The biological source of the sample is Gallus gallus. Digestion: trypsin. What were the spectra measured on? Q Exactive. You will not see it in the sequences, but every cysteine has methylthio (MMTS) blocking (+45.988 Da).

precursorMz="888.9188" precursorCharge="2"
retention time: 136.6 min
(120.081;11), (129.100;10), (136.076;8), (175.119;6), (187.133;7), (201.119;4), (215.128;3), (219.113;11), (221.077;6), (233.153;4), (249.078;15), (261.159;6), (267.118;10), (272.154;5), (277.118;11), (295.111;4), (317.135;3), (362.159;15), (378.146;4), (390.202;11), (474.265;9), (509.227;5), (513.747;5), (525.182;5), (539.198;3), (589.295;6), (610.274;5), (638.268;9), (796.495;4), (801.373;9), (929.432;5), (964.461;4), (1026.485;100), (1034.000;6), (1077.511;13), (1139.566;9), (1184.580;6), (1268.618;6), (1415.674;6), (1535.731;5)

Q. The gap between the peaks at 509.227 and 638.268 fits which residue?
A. The peaks are 129.041 apart, matching glutamate (E) with residue mass 129.043.

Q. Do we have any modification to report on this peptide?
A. No, none to report.

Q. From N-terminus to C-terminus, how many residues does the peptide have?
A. Length: 16 residues.

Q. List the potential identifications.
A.
* CVIFEIPGAPDDEAVR - confident

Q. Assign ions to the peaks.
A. 120.081 (imm F), 175.119 (y1), 221.077 (a2), 261.159 (int IF), 277.118 (int FE), 362.159 (b3), 390.202 (int IFE), 474.265 (y4), 509.227 (b4), 513.747 (y10^2), 589.295 (y5), 610.274 (a5), 638.268 (b5), 801.373 (y7), 929.432 (y9), 1026.485 (y10), 1139.566 (y11), 1268.618 (y12), 1415.674 (y13)

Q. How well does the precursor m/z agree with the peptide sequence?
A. The deviation from the calculated m/z of 888.9184 is +0.5 ppm.

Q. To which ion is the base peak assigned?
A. m/z 1026.485: y10, the last 10 residues (PGAPDDEAVR), charge 1+.